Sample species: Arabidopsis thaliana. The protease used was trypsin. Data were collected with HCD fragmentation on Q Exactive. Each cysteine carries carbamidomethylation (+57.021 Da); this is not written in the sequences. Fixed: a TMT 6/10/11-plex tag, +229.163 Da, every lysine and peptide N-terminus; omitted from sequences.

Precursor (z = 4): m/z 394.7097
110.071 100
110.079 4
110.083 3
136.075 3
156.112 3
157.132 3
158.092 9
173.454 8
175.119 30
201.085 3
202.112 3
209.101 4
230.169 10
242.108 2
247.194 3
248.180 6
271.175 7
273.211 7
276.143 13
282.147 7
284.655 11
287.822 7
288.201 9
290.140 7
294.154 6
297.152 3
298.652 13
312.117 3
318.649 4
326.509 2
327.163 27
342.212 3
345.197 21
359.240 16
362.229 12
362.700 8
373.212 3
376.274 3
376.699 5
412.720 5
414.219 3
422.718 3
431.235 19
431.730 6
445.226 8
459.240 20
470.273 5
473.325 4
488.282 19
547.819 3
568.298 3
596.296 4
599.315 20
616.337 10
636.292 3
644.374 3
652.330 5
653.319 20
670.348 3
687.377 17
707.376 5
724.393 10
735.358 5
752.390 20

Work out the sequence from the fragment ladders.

Taking the precursor at m/z 394.7097 with its charge of 4+, we get a neutral mass of 1574.810 Da.

The y series goes from the C-terminus, and its starting value is water plus a proton (19.018):
y1 175.119: +156.101 = R
y2 288.201: +113.082 = L/I
y3 359.240: +71.039 = A
y4 488.282: +129.042 = E
y5 616.337: +128.055 = Q
y6 687.377: +71.040 = A
Taking the last y ion from MH+ leaves 888.44 = a stretch of undetermined residues

With a proton (1.007) as the starting point, the b ladder from the N-terminus reads:
b1 345.197: +344.190 = D with the terminal +229.16
b2 459.240: +114.043 = N
b3 596.296: +137.056 = H
b4 653.319: +57.023 = G
b5 752.390: +99.071 = V

Given the precursor mass, the b ion at 752.390 and the y ion at 687.377 break bonds that are 137.06 apart: H

Peptide match DNHGVHAQEALR; calc. mass 1574.812 Da. The mass differences alone cannot distinguish L from I.

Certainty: secure
What each peak is: immonium H at 110.071, y1-NH3 at 158.092, y1 at 175.119, EA internal at 201.085, HA internal at 209.101, tag ion at 230.169, y2-NH3 at 271.175, y2 at 288.201, b3-NH3^2 at 290.140, HGV internal at 294.154, b6^3 at 297.152, b3^2 at 298.652, b4-NH3^2 at 318.649, b4^2 at 327.163, y3-NH3 at 342.212, b1 at 345.197, y3 at 359.240, b5^2 at 376.699, y7^2 at 412.720, b6^2 at 445.226, b2 at 459.240, y4-H2O at 470.273, y4 at 488.282, a3 at 568.298, b3 at 596.296, y5-NH3 at 599.315, y5 at 616.337, b4-NH3 at 636.292, b4 at 653.319, y6-NH3 at 670.348, y6 at 687.377, a5 at 724.393, b5-NH3 at 735.358, b5 at 752.390